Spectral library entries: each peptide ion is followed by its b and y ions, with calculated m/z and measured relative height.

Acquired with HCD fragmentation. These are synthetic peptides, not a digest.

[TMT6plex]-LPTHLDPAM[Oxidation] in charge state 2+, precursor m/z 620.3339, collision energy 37
166.05:619 <y1>,
237.09:500 <y2>,
334.14:819 <y3>,
339.71:500 <b4 2+>,
343.25:879 <b1>,
440.31:80 <b2>,
449.17:120 <y4>,
453.77:839 <b6 2+>,
537.81:40 <b8 2+>,
541.35:999 <b3>,
678.41:599 <b4>,
906.52:400 <b6>

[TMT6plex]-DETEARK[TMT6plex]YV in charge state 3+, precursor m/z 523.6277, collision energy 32
281.15:30 <y2>,
345.20:60 <b1>,
433.28:999 <y5 2+>,
466.24:40 <b6 2+>,
474.24:80 <b2>,
548.32:130 <y7 2+>,
575.29:50 <b3>,
612.84:80 <y8 2+>,
638.41:40 <y3>,
704.33:280 <b4>,
775.37:10 <b5>

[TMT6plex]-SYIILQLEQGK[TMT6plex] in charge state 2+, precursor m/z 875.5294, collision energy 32
317.20:320 <b1>,
376.28:410 <y1>,
433.30:420 <y2>,
480.27:669 <b2>,
561.36:500 <y3>,
593.35:909 <b3>,
690.40:529 <y4>,
706.43:999 <b4>,
803.48:649 <y5>,
819.52:679 <b5>,
931.54:519 <y6>,
947.58:539 <b6>,
1044.63:699 <y7>,
1060.66:290 <b7>,
1157.71:589 <y8>,
1189.70:260 <b8>,
1270.79:230 <y9>,
1317.76:130 <b9>,
1374.78:70 <b10>,
1433.86:170 <y10>

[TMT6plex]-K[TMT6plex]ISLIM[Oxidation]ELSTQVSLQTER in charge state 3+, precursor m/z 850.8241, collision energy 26
645.40:333 <b7 2+>,
701.94:999 <b8 2+>,
733.38:666 <y6>,
745.46:333 <b9 2+>,
832.45:666 <y7>,
860.01:666 <b11 2+>,
909.54:666 <b12 2+>,
1061.56:333 <y9>,
1148.59:666 <y10>

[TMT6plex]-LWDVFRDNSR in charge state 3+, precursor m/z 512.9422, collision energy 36
175.12:210 <y1>,
262.15:30 <y2>,
324.16:10 <y5 2+>,
343.25:140 <b1>,
376.19:200 <y3>,
397.70:30 <y6 2+>,
447.23:999 <y7 2+>,
491.22:150 <y4>,
504.75:30 <y8 2+>,
523.80:30 <b6 2+>,
529.33:70 <b2>,
581.32:90 <b7 2+>,
597.79:100 <y9 2+>,
638.34:60 <b8 2+>,
644.36:809 <b3>,
743.43:150 <b4>,
890.50:30 <b5>

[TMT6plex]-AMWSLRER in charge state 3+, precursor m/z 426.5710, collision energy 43
175.12:624 <y1>,
230.63:14 <y3 2+>,
287.18:42 <y4 2+>,
301.21:999 <b1>,
304.16:208 <y2>,
330.69:42 <y5 2+>,
423.73:83 <y6 2+>,
432.25:611 <b2>,
487.78:14 <b6 2+>,
489.25:139 <y7 2+>,
552.30:14 <b7 2+>,
618.33:111 <b3>,
660.38:42 <y5>,
705.36:55 <b4>,
846.46:28 <y6>

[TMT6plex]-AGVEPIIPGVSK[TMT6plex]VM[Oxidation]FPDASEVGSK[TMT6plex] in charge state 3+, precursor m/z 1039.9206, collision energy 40
120.08:10 <F immonium>,
301.21:240 <b1>,
358.23:390 <b2>,
376.28:210 <y1>,
457.30:539 <b3>,
463.31:110 <y2>,
520.33:380 <y3>,
586.34:999 <b4>,
619.40:230 <y4>,
683.39:280 <b5>,
748.44:100 <y5>,
796.48:619 <b6>,
804.00:180 <b12 2+>,
835.47:120 <y6>,
853.53:110 <b13 2+>,
906.51:330 <y7>,
909.56:470 <b7>,
927.05:20 <b14 2+>,
1006.61:10 <b8>,
1021.54:30 <y8>,
1063.63:50 <b9>,
1105.10:30 <y17 2+>,
1118.59:420 <y9>,
1162.70:40 <b10>,
1218.18:10 <y19 2+>,
1249.74:30 <b11>,
1265.66:110 <y10>,
1266.71:50 <y20 2+>,
1412.69:10 <y11>

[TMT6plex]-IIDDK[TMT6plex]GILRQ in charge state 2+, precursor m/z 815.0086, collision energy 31
147.08:90 <y1>,
303.18:110 <y2>,
343.25:400 <b1>,
416.26:80 <y3>,
456.34:160 <b2>,
472.32:969 <y6 2+>,
529.35:70 <y4>,
529.83:759 <y7 2+>,
571.37:729 <b3>,
586.37:70 <y5>,
587.34:70 <y8 2+>,
643.89:60 <y9 2+>,
663.92:50 <b8 2+>,
686.39:999 <b4>,
741.97:879 <b9 2+>,
943.62:849 <y6>,
1058.65:619 <y7>,
1173.68:80 <y8>,
1286.76:250 <y9>

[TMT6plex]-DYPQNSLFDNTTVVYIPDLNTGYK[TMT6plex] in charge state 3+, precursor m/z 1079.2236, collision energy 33
345.20:40 <b1>,
376.28:210 <y1>,
508.26:160 <b2>,
539.34:40 <y2>,
568.81:170 <y8 2+>,
596.36:120 <y3>,
697.41:110 <y4>,
733.37:90 <b4>,
811.45:80 <y5>,
847.41:80 <b5>,
924.54:140 <y6>,
934.45:70 <b6>,
1039.56:40 <y7>,
1047.53:460 <b7>,
1136.61:999 <y8>,
1194.60:140 <b8>,
1249.70:110 <y9>,
1309.63:80 <b9>,
1412.76:120 <y10>,
1423.67:30 <b10>,
1511.83:50 <y11>

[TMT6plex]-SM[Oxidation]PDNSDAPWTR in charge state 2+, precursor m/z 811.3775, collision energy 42
175.12:340 <y1>,
276.17:70 <y2>,
317.20:380 <b1>,
462.25:30 <y3>,
464.24:70 <b2>,
559.30:200 <y4>,
630.34:999 <y5>,
676.32:30 <b4>,
745.36:40 <y6>,
832.39:20 <y7>,
946.44:170 <y8>,
992.42:30 <b7>,
1061.46:20 <y9>,
1063.46:10 <b8>,
1158.52:70 <y10>

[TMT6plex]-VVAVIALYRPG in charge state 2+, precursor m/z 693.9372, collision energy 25
173.09:120 <y2>,
329.24:390 <b1>,
428.31:140 <b2>,
499.34:140 <b3>,
598.41:130 <b4>,
607.89:999 <b9 2+>,
676.38:110 <y6>,
711.50:90 <b5>,
782.53:80 <b6>,
789.46:150 <y7>,
888.53:60 <y8>,
895.62:70 <b7>,
959.57:200 <y9>,
1058.64:400 <y10>